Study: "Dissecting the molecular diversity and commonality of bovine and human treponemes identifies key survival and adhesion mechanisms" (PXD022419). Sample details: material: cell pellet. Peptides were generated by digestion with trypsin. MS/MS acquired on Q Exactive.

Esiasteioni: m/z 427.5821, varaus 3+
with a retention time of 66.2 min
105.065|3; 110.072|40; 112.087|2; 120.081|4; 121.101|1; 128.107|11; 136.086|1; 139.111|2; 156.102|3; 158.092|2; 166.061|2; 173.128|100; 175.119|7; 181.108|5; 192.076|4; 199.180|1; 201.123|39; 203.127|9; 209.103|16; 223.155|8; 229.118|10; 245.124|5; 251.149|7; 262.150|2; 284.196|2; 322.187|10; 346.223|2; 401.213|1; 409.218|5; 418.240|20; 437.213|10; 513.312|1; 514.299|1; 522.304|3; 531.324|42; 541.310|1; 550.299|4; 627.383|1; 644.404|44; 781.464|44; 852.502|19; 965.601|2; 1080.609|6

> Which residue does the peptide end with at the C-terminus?
Arginine, written R.

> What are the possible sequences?
1. SIDIAHLLGVSR (confidence 99%)

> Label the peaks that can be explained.
m/z 173.128: a2
m/z 644.404: y6
m/z 781.464: y7
m/z 531.324: y5
m/z 110.072: imm. H
m/z 201.123: b2
m/z 418.240: y4
m/z 852.502: y8
m/z 209.103: int. AH
m/z 322.187: int. IAH
m/z 229.118: int. ID
m/z 437.213: int. DIAH
m/z 223.155: int. HL-CO
m/z 251.149: int. HL
m/z 175.119: y1
m/z 1080.609: y10
m/z 245.124: y2-NH3
m/z 181.108: int. AH-CO
m/z 262.150: y2
m/z 284.196: int. LLG
m/z 158.092: y1-NH3
m/z 112.087: imm. R-NH3
m/z 627.383: y6-NH3
m/z 513.312: y5-H2O
m/z 401.213: y4-NH3
m/z 514.299: y5-NH3

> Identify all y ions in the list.
y1, y2, y4, y5, y6, y7, y8 and y10.

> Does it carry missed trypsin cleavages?
Count: 0.

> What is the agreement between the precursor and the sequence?
The deviation from the calculated m/z of 427.5822 is -0.3 ppm.

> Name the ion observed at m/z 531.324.
That peak, m/z 531.324, is y5: the last 5 residues (LGVSR), charge 1+.